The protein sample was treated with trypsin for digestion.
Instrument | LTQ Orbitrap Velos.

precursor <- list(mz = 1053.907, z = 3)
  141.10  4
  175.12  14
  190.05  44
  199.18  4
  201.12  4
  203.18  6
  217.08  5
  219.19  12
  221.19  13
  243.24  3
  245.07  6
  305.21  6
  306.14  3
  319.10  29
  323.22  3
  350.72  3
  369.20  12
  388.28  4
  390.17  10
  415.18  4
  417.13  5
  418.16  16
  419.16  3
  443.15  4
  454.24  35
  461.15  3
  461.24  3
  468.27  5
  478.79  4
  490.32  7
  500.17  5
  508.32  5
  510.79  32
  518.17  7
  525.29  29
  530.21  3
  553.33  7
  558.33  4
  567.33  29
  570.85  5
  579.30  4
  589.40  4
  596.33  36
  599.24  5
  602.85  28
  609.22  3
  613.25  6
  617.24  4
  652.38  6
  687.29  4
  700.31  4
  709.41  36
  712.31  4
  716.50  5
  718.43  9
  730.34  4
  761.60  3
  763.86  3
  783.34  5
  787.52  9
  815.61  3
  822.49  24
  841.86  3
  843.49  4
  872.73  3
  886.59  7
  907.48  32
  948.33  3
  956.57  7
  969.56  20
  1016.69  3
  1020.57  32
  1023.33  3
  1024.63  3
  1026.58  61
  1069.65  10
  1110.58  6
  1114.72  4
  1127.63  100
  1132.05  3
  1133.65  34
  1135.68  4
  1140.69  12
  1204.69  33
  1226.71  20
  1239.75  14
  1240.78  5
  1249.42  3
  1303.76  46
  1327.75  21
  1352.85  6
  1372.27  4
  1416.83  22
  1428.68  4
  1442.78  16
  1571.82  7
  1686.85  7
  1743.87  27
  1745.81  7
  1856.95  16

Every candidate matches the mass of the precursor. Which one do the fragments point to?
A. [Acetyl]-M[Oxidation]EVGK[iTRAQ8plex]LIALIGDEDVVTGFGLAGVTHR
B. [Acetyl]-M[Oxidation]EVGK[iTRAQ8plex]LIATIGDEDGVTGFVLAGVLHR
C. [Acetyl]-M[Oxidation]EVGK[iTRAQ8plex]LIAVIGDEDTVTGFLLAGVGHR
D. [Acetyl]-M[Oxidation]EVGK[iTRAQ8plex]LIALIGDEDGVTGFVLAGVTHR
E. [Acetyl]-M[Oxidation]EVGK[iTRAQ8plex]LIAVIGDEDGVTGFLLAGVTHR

C, which is [Acetyl]-M[Oxidation]EVGK[iTRAQ8plex]LIAVIGDEDTVTGFLLAGVGHR. The b and y ion matches total 12 for A, 13 for B, 31 for C, 12 for D and 21 for E.

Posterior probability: 99%
Annotated peaks: y1 = 175.12 | b1 = 190.05 | internal-TV = 201.12 | internal-DT = 217.08 | internal-DE = 245.07 | internal-TGF = 306.14 | b2 = 319.10 | y3 = 369.20 | a3 = 390.17 | internal-IGDE = 415.18 | internal-GDED = 417.13 | b3 = 418.16 | b5++ = 454.24 | internal-DEDT = 461.15 | y4 = 468.27 | b6++ = 510.79 | y5 = 525.29 | b7-H2O++ = 558.33 | b7++ = 567.33 | y6-NH3 = 579.30 | internal-VGK[iTRAQ8plex] = 589.40 | y6 = 596.33 | b8++ = 602.85 | b9++ = 652.38 | y7 = 709.41 | internal-GK[iTRAQ8plex]LI = 716.50 | y8 = 822.49 | b5-CH4SO = 843.49 | b5 = 907.48 | b6-CH4SO = 956.57 | y9 = 969.56 | b6 = 1020.57 | y10 = 1026.58 | b7-CH4SO = 1069.65 | y11 = 1127.63 | b7 = 1133.65 | b8-CH4SO = 1140.69 | b8 = 1204.69 | y12 = 1226.71 | b9 = 1303.76 | y13 = 1327.75 | b10-CH4SO = 1352.85 | b10 = 1416.83 | y14 = 1442.78 | y15 = 1571.82 | y16 = 1686.85 | y17 = 1743.87 | y18 = 1856.95